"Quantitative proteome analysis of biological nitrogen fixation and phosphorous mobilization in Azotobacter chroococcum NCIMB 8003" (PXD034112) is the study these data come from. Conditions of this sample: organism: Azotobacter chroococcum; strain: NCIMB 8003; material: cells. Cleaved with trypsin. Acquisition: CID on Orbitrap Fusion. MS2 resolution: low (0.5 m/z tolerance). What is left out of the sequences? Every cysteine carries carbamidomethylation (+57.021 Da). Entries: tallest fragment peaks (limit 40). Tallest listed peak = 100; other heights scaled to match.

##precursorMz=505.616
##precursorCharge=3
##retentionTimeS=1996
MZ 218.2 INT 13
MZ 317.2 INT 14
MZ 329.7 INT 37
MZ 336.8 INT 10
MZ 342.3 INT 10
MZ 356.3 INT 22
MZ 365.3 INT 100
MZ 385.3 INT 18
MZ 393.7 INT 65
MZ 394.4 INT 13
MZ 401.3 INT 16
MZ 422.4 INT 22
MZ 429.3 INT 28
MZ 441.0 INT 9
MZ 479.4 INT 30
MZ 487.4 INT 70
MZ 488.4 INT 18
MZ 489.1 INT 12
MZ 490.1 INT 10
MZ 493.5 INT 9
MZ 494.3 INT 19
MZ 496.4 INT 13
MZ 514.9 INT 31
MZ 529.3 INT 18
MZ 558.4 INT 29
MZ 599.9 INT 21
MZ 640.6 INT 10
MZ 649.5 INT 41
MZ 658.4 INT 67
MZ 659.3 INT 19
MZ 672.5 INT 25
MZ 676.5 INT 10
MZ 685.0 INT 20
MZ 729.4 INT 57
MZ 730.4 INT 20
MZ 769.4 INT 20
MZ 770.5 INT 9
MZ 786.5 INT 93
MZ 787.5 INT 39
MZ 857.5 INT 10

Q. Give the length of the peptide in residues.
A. A total of 15 residues.

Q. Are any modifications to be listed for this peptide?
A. No, there is none to report.

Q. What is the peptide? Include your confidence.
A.
  RLMQEAGGNAGLVAK [0.99]

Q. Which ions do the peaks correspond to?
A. y8^2+ or b6^2+ = 365.3 | y9 = 786.5 | y5 = 487.4 | b5 = 658.4 | y9^2+ or b7^2+ = 393.7 | y8 or b6 = 729.4 | b13^2+ = 649.5 | y9 M+1 = 787.5 | b5^2+ = 329.7 | b10^2+ = 514.9 | b9^2+ = 479.4 | y6 = 558.4 | y10^2+ = 429.3 | y7 = 672.5 | b8^2+ = 422.4 | b12^2+ = 599.9 | b14^2+ = 685.0 | b5 M+1 = 659.3 | y5 M+1 = 488.4 | b4 = 529.3 | b3 = 401.3 | y3 = 317.2 | y2 = 218.2 | y10 = 857.5 | y7^2+ = 336.8

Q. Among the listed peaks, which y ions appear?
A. y2, y3, y5, y6, y7, y9 and y10.